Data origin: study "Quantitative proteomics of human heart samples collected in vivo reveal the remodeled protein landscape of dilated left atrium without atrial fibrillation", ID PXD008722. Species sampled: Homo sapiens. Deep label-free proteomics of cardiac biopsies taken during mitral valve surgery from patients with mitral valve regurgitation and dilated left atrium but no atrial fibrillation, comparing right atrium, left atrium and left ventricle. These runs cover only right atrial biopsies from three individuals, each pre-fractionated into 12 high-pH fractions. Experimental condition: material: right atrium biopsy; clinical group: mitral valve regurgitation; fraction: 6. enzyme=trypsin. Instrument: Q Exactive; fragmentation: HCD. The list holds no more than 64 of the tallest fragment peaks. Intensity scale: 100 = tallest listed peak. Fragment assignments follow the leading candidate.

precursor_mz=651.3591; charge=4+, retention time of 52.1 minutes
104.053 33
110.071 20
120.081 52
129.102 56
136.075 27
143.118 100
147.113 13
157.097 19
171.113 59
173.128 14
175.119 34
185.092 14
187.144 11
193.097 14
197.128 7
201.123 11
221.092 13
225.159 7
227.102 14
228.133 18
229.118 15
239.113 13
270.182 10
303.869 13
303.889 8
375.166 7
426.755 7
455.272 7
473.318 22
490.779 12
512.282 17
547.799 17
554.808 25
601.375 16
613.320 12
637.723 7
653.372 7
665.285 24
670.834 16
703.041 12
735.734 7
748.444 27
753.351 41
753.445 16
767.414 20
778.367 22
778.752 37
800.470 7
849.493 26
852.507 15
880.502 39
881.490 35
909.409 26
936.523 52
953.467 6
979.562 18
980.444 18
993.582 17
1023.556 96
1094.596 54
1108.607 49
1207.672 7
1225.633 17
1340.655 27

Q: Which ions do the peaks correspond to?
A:
| m/z | ion |
|---|---|
| 104.053 | imm(M) |
| 120.081 | imm(F) |
| 129.102 | VG-CO internal |
| 143.118 | a2+ |
| 157.097 | VG internal |
| 171.113 | b2+ |
| 175.119 | y1+ |
| 201.123 | ID-CO internal |
| 228.133 | VGA internal |
| 229.118 | ID internal |
| 270.182 | b3+ |
| 473.318 | y4+ |
| 512.282 | y9++ |
| 547.799 | y10++ |
| 601.375 | y5+ |
| 613.320 | y11++ |
| 670.834 | y12++ |
| 735.734 | y21+++ |
| 748.444 | y6+ |
| 849.493 | y7+ |
| 936.523 | y8+ |
| 979.562 | b11+ |
| 1023.556 | y9+ |
| 1094.596 | y10+ |
| 1225.633 | y11+ |
| 1340.655 | y12+ |

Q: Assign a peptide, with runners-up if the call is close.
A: GLVGAVARPTGGIIDMASSTFQGIKR - almost certain